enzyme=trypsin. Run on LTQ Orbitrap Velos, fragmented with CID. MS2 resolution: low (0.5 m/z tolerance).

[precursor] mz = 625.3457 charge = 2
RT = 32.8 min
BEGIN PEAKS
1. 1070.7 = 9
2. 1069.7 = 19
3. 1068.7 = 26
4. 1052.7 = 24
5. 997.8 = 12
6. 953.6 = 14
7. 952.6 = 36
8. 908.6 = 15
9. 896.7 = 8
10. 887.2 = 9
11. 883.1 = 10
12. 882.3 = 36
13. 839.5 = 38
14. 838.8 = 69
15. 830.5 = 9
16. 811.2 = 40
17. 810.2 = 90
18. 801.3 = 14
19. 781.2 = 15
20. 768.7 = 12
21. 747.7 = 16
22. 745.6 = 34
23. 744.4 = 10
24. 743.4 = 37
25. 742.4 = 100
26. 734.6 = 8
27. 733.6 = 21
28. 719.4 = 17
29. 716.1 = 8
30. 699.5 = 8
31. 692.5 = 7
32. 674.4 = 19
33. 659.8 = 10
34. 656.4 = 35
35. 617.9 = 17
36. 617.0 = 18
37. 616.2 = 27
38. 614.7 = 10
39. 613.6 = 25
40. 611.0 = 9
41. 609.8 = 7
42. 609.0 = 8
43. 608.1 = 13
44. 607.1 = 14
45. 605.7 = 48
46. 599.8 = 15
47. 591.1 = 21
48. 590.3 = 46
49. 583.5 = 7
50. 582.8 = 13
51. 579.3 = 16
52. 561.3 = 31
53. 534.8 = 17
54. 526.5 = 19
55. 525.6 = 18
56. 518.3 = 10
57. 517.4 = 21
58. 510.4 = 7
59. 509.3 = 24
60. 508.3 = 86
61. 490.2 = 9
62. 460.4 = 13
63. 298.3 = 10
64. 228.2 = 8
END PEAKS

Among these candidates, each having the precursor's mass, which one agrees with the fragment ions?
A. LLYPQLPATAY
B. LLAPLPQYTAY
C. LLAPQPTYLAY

Select B (LLAPLPQYTAY). Tally of matched b and y ions: 3 for A, 10 for B and 4 for C.

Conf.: 99%
Labelled peaks:
298.3 b3
508.3 b5
509.3 b5 iso1
517.4 y4
733.6 b7
734.6 b7 iso1
742.4 y6
743.4 y6 iso1
896.7 b8
952.6 y8
953.6 y8 iso1
997.8 b9
1068.7 b10
1069.7 b10 iso1